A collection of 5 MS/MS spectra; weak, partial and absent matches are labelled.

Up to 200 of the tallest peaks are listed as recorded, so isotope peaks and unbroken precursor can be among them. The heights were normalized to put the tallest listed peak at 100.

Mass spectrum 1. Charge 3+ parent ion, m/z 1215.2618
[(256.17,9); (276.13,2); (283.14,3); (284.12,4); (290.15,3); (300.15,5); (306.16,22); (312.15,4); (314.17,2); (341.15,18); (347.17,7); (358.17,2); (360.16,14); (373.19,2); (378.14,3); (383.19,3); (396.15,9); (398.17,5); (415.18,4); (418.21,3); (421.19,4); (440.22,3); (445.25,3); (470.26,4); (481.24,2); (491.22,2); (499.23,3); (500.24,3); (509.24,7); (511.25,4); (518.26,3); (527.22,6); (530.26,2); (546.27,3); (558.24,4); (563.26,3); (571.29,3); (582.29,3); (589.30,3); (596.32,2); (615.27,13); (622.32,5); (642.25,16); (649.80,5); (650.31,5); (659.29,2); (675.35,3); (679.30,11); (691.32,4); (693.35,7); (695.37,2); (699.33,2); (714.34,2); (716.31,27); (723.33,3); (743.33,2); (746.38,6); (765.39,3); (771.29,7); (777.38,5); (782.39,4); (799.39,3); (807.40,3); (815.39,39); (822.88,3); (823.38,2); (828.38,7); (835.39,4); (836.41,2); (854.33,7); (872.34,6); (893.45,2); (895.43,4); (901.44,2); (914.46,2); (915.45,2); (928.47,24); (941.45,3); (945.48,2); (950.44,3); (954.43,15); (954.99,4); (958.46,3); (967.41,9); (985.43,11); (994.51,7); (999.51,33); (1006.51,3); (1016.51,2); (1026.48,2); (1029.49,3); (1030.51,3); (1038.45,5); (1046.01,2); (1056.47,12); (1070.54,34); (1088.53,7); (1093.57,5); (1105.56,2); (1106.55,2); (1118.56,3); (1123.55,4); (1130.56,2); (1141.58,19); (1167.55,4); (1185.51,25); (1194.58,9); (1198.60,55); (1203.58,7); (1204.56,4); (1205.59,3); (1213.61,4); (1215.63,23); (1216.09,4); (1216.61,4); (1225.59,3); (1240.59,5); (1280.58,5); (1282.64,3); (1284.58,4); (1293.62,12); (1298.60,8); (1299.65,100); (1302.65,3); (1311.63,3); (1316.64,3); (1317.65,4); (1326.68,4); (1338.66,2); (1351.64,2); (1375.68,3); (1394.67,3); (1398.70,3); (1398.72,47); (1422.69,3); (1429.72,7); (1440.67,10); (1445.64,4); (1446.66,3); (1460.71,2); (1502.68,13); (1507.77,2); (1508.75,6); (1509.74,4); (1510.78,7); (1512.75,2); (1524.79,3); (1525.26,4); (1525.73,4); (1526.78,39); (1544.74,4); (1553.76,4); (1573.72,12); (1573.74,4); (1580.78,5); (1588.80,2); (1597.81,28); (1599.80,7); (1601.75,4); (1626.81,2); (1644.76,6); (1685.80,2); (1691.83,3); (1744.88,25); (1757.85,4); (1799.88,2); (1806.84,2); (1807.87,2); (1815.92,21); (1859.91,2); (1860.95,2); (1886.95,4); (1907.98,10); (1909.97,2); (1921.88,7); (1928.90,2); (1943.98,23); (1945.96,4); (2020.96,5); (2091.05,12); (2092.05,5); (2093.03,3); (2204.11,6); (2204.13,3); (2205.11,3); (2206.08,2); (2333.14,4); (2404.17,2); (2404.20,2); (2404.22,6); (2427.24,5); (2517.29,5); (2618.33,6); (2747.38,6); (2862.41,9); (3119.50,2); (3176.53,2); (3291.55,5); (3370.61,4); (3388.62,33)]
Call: GVVPDQWDETLAELFGAAFAQVTGAAAIVTGHDMR - 0.90
PTMs: none
Neutral mass: 3642.764 Da
Marked peaks: y13 = 1299.65, y12 = 1198.60, y14 = 1398.72, y7 = 815.39, y15 = 1526.78, y10 = 1070.54, y9 = 999.51, y32 = 3388.62, y16 = 1597.81, y6 = 716.31, y17 = 1744.88, y8 = 928.47, y20 = 1943.98, y2 = 306.16, y18 = 1815.92, y11 = 1141.58, internal-PDQ = 341.15, internal-PDQWD = 642.25, y5 = 615.27, y21 = 2091.05, b12-H2O = 1293.62, b13 = 1440.67, y28 = 2862.41, b3 = 256.17, internal-FAQ = 347.17, y26 = 2618.33, y22 = 2204.11, internal-PDQW = 527.22, y24 = 2404.22, y15-H2O = 1508.75, y27 = 2747.38, b11 = 1240.59, y31 = 3291.55, y25 = 2517.29, y21 13C = 2092.05, y16-NH3 = 1580.78, y22-H2O(2+) = 1093.57, y32-H2O = 3370.61, y23 = 2333.14, b16 = 1757.85, y3 = 421.19, y19 = 1886.95, b14 = 1553.76, y15-H2O 13C = 1509.74, b7 = 782.39, y4 = 558.24, internal-AFAQ = 418.21, y22 13C = 2205.11, y11(2+) = 571.29, internal-AAF = 290.15, y28-H2O(2+) = 1422.69, b12 = 1311.63, y13-NH3 = 1282.64, internal-VPDQ = 440.22, internal-FGA = 276.13, y21(2+) = 1046.01, y30(2+) = 1588.80, y32-H2O(2+) = 1685.80, internal-LAE = 314.17, y30 = 3176.53

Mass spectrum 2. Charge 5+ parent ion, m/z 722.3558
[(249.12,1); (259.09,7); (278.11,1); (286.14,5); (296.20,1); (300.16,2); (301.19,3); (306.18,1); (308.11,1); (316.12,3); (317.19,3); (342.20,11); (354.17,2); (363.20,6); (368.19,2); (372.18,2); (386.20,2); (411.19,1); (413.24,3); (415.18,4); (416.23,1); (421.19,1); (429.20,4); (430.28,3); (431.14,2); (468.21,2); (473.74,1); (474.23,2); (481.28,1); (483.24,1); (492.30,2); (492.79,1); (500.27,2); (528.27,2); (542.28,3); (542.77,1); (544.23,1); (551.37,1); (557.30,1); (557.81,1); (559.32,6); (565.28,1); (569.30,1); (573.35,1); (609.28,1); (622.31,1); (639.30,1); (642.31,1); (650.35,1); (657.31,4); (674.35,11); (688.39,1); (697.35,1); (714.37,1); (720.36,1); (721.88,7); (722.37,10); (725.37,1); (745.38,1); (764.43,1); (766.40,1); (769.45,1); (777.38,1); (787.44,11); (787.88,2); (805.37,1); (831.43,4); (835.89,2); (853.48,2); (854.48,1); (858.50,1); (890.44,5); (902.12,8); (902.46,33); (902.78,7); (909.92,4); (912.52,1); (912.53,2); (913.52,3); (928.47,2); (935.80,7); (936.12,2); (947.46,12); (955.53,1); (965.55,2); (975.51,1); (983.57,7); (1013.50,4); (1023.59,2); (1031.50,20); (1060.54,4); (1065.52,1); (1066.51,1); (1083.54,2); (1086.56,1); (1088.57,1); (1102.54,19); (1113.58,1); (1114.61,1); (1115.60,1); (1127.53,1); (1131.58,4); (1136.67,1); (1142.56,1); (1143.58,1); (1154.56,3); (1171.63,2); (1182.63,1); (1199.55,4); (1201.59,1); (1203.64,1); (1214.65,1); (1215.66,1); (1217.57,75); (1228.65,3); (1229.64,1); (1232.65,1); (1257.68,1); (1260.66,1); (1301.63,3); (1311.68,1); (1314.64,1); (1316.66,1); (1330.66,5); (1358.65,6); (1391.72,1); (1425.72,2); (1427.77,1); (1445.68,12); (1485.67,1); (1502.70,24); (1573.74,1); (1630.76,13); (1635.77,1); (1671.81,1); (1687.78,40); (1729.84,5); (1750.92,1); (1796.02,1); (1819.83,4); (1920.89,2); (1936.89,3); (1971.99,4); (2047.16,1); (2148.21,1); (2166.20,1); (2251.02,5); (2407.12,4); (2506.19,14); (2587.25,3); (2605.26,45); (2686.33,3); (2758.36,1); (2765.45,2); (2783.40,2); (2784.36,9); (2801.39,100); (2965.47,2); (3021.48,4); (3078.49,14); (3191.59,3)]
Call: GVEELGGYPVVVRPSFTMGGAGSGFAHDEEELRR via the M+2 peak - 0.99
PTMs: none
Protein: Carbamoyl phosphate synthase large chain (carB, A0ABY3ZFN0)
Protein positions: 163-196
Neutral mass: 3606.743 Da (M+2 peak)
Marked peaks: y26 = 2801.39, y24 = 2605.26, y16 = 1687.78, y25(3+) 13C = 902.46, y13 = 1502.70, y29 = 3078.49, y23 = 2506.19, y15 = 1630.76, y12 = 1445.68, y26-NH3 = 2784.36, y25(3+) = 902.12, internal-EE = 259.09, y11 = 1358.65, b3 = 286.14, y21 = 2251.02, b27(2+) = 1330.66, internal-EELG = 429.20, y6 = 831.43, b4 = 415.18, y28 = 3021.48, y17(2+) = 909.92, y22 = 2407.12, y9 = 1154.56, y10 = 1301.63, y25-H2O = 2686.33, y24-H2O = 2587.25, y30 = 3191.59, a5 = 500.27, internal-ELG = 300.16, internal-EEL = 372.18, b5 = 528.27, y7(2+) 13C = 474.23, internal-EEL-H2O = 354.17, y26-H2O = 2783.40, internal-GGY = 278.11, y14 = 1573.74, y13-NH3 = 1485.67, internal-PVV = 296.20, b8 = 805.37, b7 = 642.31, internal-PVVVR = 551.37, y7(2+) = 473.74, a8 = 777.38, y4 = 573.35, internal-FT = 249.12

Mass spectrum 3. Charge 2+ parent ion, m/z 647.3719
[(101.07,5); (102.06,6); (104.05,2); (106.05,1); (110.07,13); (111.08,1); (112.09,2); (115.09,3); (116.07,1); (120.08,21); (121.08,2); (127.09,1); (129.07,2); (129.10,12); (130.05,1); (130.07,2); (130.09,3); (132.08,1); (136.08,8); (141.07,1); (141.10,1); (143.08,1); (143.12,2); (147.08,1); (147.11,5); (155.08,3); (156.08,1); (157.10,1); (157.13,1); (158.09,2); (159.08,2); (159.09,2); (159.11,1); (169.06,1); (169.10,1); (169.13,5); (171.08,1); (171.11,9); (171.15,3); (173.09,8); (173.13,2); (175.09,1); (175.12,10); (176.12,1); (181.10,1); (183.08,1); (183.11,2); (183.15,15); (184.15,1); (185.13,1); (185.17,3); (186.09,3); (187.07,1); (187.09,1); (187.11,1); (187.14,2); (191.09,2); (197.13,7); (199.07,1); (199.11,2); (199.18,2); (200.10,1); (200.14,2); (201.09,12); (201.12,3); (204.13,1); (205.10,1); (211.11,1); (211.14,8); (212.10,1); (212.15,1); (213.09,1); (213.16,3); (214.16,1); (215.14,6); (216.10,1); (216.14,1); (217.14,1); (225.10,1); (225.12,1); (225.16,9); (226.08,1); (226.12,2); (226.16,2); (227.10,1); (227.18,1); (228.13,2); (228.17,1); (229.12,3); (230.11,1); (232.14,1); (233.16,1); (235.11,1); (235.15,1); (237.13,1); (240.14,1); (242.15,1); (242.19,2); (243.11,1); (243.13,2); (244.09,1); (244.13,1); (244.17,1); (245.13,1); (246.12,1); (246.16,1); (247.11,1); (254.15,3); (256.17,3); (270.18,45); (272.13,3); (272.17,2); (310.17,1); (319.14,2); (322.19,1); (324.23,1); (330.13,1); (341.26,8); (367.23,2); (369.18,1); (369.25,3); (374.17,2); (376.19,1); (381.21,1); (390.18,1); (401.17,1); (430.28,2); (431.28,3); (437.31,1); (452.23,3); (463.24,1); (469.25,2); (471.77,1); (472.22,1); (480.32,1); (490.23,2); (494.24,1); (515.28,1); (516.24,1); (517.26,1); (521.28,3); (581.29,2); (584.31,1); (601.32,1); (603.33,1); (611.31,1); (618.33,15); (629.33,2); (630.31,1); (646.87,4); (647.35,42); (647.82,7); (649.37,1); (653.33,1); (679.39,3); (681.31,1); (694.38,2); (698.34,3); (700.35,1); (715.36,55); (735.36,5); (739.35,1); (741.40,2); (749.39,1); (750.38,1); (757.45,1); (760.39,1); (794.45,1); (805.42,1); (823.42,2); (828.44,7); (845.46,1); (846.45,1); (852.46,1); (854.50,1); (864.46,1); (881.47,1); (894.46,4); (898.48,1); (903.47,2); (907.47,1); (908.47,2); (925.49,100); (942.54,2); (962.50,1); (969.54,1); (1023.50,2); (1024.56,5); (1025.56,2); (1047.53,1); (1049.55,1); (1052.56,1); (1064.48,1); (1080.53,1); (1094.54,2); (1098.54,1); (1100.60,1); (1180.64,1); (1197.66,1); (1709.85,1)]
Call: LGVVPIPTNRPM - 0.75 or something unlisted - 0.25
Neutral mass: 1292.729 Da
Marked peaks: y8 = 925.49, y6 = 715.36, b3 = 270.18, internal-PI-CO = 183.15, internal-GV-CO = 129.10, b2 = 171.11, internal-PI = 211.14, a4 = 341.26, internal-VP = 197.13, y7 = 828.44, internal-VP-CO = 169.13, y9 = 1024.56, internal-PIPTNR = 679.39, b4 = 369.25, internal-GVV = 256.17, y6-NH3 = 698.34, internal-PTNR = 469.25, a3 = 242.19, imm. R-NH3 = 112.09, a2 = 143.12, y8-NH3 = 908.47, internal-PT = 199.11, imm. M = 104.05, internal-GV = 157.10, y2 = 247.11, y4 = 517.26, internal-TN = 216.10, internal-PT-H2O = 181.10, internal-PI-CO 13C = 184.15, y11 = 1180.64, internal-PI 13C = 212.15

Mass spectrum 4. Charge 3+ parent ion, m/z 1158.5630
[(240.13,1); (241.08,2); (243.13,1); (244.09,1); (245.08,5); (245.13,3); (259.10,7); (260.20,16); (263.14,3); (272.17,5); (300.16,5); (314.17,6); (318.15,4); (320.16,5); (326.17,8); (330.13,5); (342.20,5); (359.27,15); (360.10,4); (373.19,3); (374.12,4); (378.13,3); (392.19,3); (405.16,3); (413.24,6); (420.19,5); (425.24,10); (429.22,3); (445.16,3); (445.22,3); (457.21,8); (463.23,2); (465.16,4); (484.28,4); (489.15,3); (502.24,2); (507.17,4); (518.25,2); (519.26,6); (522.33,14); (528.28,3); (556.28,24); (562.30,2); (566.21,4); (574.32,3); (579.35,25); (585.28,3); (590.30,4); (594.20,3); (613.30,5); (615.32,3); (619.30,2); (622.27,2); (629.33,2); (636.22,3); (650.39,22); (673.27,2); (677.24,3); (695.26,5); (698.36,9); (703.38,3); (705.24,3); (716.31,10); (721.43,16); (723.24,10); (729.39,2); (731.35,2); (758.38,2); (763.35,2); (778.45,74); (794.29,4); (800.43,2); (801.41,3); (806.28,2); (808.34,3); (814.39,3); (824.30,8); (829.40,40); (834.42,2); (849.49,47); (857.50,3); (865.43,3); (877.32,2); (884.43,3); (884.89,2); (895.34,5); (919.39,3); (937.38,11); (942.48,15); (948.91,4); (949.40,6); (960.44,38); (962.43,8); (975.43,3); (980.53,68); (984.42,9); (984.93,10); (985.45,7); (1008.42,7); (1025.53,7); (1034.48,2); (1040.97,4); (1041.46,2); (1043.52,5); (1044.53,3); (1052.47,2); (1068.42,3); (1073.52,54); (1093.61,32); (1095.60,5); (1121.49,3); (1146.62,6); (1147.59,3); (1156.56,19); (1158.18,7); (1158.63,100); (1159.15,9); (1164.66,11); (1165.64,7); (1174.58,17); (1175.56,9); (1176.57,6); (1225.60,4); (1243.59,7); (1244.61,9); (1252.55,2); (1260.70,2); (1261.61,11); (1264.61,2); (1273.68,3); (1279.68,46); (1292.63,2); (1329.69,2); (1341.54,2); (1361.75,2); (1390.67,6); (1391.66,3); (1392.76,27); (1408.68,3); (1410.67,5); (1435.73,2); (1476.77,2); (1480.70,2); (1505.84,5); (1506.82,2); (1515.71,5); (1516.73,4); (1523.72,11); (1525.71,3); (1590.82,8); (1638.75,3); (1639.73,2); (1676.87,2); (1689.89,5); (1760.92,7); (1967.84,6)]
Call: MPDLVC[Carbamidomethyl]LMLTSFDDEEALLDAIMAGAAGYVLK via the M+1 peak - 0.95
PTMs: carbamidomethylation on C6
Protein: Transcriptional regulatory protein DevR (DosR) (devR6, A0ABY3ZCD7)
Protein positions: 85-116
Neutral mass: 3472.667 Da (M+1 peak)
Marked peaks: y8 = 778.45, y10 = 980.53, b9 = 1073.52, y9 = 849.49, y13 = 1279.68, b7 = 829.40, b8 = 960.44, y11 = 1093.61, y14 = 1392.76, y5 = 579.35, b5 = 556.28, y6 = 650.39, b10-H2O = 1156.56, b10 = 1174.58, y7 = 721.43, y2 = 260.20, y3 = 359.27, y4 = 522.33, b11 = 1261.61, b13 = 1523.72, y12 = 1164.66, b6 = 716.31, y9(2+) = 425.24, internal-PDLVC[Carbamidomethyl]L = 698.36, b4 = 457.21, internal-PDL = 326.17, internal-EE = 259.10, b11-H2O = 1243.59, internal-ALLD = 413.24, internal-EAL = 314.17, b12-H2O = 1390.67, b17 = 1967.84, internal-C[Carbamidomethyl]LML 13C = 519.26, internal-LLD = 342.20, y15 = 1505.84, internal-DE = 245.08, internal-GYV = 320.16, internal-EEA = 330.13, internal-LDA = 300.16, internal-DDE = 360.10, internal-SFDD = 465.16, internal-DEE = 374.12, internal-FDDE = 507.17, internal-C[Carbamidomethyl]LM = 405.16, internal-LM = 245.13, internal-DDEE = 489.15, a4 = 429.22, a5 = 528.28, y12-NH3(2+) = 574.32, internal-LVC[Carbamidomethyl] = 373.19, internal-DEEA = 445.16, internal-FDD = 378.13, b12 = 1408.68, internal-YV = 263.14, internal-C[Carbamidomethyl]LML = 518.25, internal-EE-H2O = 241.08

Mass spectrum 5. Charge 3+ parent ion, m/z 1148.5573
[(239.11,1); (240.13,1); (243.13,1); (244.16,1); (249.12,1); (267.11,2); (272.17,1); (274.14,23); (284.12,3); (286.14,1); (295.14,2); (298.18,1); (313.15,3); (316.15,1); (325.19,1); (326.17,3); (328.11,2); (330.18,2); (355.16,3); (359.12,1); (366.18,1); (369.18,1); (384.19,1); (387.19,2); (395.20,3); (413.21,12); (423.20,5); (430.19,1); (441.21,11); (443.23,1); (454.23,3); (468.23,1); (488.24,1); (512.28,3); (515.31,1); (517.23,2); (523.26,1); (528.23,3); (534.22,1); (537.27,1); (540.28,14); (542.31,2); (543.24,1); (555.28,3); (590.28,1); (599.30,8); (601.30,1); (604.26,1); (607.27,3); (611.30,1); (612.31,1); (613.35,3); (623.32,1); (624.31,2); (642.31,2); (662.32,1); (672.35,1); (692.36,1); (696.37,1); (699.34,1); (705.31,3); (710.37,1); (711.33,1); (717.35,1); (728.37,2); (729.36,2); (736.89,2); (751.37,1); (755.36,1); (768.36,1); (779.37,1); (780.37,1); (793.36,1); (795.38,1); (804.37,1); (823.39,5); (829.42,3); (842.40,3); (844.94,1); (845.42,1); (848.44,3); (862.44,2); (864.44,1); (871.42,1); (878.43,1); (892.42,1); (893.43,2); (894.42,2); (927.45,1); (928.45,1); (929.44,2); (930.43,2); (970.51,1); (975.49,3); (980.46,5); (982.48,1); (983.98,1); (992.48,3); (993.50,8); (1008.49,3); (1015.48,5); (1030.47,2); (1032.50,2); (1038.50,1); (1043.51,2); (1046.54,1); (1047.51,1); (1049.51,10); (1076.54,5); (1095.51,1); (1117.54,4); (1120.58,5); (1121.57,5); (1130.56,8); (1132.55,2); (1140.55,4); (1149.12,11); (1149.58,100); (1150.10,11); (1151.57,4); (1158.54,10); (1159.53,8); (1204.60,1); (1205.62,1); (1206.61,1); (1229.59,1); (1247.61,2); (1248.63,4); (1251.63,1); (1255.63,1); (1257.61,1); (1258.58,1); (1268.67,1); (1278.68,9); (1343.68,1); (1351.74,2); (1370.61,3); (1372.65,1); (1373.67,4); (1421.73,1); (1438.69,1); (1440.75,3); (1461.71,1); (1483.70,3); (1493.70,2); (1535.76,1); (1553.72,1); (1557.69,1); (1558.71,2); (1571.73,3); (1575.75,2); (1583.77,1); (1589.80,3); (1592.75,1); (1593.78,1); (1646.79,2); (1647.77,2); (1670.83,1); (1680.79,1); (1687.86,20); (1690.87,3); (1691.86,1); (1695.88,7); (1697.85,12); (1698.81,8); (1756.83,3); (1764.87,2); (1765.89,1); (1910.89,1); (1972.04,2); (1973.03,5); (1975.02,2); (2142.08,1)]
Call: KQWVADTYGVPQSQVPADAVTSSGSGLDPDISPA - 0.90
PTMs: none
Protein: Potassium-transporting ATPase KdpC subunit (kdpC, A0ABY3Z1T3)
Protein positions: 129-162
Neutral mass: 3442.650 Da
Marked peaks: y3 = 274.14, b15 = 1687.86, internal-PQSQV = 540.28, internal-PDIS = 413.21, internal-PQSQ = 441.21, b9 = 1049.51, b10-H2O = 1130.56, y6 = 599.30, b21(2+) = 1121.57, b12 = 1373.67, b8 = 992.48, b5 = 613.35, internal-LDP = 326.17, internal-PADA = 355.16, b7 = 829.42, internal-PADAV = 454.23, b14-NH3 = 1571.73, y19 = 1756.83, internal-PQS = 313.15, internal-PAD = 284.12, internal-PADAVT = 555.28, b6 = 728.37, b4 = 542.31, b9-NH3 = 1032.50, internal-DPD = 328.11, internal-VADT = 387.19, internal-PQS-H2O = 295.14, internal-DIS = 316.15, b5-H2O(2+) = 298.18, b3 = 443.23, internal-VAD = 286.14, b15-NH3 = 1670.83, internal-VPQ = 325.19, b6-H2O = 710.37, b8-NH3(2+) = 488.24, b11(2+) = 623.32, b2-NH3 = 240.13

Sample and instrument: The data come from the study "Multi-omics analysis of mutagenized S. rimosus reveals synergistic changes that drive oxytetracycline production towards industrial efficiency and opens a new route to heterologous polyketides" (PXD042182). Origin (species): Streptomyces rimosus subsp. rimosus. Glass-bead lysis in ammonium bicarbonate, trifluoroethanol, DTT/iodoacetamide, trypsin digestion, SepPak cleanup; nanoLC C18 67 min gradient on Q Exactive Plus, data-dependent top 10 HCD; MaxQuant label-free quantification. The enzyme used for digestion was trypsin. Charge deconvolution was applied to those fragments whose charge was readable.